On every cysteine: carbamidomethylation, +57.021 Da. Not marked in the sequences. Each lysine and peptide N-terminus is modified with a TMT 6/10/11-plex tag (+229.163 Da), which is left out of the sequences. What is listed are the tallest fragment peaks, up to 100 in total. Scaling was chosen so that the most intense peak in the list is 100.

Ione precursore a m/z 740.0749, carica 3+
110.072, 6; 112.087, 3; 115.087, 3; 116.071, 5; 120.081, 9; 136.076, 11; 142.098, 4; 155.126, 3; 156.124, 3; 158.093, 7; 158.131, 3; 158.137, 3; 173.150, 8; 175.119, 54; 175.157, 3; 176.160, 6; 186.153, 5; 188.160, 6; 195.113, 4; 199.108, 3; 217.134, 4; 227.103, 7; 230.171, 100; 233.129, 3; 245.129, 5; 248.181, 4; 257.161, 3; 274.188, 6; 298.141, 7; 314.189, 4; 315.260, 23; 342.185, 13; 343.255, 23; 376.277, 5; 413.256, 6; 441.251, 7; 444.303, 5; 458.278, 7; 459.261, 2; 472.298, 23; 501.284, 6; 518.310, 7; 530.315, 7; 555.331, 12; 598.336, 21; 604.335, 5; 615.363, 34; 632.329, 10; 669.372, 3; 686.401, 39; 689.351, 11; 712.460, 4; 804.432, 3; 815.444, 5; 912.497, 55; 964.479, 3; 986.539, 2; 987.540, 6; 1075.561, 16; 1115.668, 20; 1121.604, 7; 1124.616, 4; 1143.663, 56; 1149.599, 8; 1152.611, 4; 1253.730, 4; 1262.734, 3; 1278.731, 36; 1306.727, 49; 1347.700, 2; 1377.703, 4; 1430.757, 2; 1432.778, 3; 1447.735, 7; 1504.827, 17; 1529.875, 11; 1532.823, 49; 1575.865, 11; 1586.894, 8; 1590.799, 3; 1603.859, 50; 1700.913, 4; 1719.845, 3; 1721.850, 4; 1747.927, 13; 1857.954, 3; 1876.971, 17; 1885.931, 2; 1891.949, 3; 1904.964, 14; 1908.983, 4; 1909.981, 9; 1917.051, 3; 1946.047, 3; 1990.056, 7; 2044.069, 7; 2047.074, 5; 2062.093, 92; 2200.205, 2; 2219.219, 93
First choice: IECGPKYPEAPPFVR
Certainty: confident
Alternatives: none in contention
Chemical formula: C97[13C]8H162N22[15N]2O26S
Monoisotopic mass: 2217.2022 Da
Precursor mass error: +0.3 ppm
Matched intensity: 65%
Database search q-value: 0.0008
Protein match: Ubiquitin-conjugating enzyme E2 variant 1 (UBE2V1, Q13404)
Location: 69-83
Neutral mass: 2217.203 Da
Order not shown by the fragments: P5-K6, P12-F13
Interpreted peaks:
  175.119 y1
  274.188 y2
  518.310 y4
  615.363 y5
  686.401 y6
  815.444 y7
  912.497 y8
  1075.561 y9
  1529.875 y11
  1586.894 y12
  343.255 b1
  472.298 b2
  632.329 b3
  689.351 b4
  1143.663 b6
  1306.727 b7
  1532.823 b9
  1603.859 b10
  1700.913 b11
  158.093 y1-17
  257.161 y2-17
  501.284 y4-17
  598.336 y5-17
  669.372 y6-17
  1857.954 y14-18
  315.260 a1
  444.303 a2
  604.335 a3
  1115.668 a6
  1278.731 a7
  1504.827 a9
  1575.865 a10
  195.113 internal-PP
  199.108 internal-PE-28
  217.134 internal-PF-28
  227.103 internal-PE
  245.129 internal-PF
  298.141 internal-PEA
  342.185 internal-PPF
  441.251 internal-PPFV
  112.087 imm. R-17
  120.081 imm. F
  136.076 imm. Y
  230.171 cleaved tag

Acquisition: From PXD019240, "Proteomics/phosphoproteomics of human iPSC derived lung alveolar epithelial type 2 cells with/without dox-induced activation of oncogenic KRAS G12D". Species of origin: Homo sapiens. The sample: strain: iPSC line with NKX2-1 GFP and SFTPC tdTomato reporters; material: iPSC-derived alveolar epithelial type 2 cells; genotype: doxycycline-inducible KRAS G12D in AAVS1; extract: whole proteome; tmt mix: doxycycline vs vehicle. Proteolysis: trypsin. Instrument for these spectra: Q Exactive HF-X. Where isotope peaks gave a fragment's charge, it was converted to its singly charged m/z.